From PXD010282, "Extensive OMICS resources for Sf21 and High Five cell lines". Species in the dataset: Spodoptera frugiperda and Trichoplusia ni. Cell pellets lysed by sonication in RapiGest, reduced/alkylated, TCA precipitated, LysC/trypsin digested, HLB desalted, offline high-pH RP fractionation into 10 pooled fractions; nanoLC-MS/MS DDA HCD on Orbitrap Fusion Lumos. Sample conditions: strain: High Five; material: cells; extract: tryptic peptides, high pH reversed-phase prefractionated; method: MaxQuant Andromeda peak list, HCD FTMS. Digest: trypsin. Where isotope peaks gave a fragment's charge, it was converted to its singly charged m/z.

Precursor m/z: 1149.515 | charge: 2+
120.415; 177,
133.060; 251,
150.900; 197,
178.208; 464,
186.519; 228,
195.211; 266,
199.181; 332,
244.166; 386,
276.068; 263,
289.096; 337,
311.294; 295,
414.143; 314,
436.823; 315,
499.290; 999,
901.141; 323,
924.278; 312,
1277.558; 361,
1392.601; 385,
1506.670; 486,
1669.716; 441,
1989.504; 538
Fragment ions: a2+ = 199.181, y2+ = 244.166, y5+ = 499.290, y11+ = 1277.558, y12+ = 1392.601
Best candidate: IIDC[Carbamidomethyl]QYIDSDMWVC[Carbamidomethyl]PASPK - 60%; or another sequence or form - 40%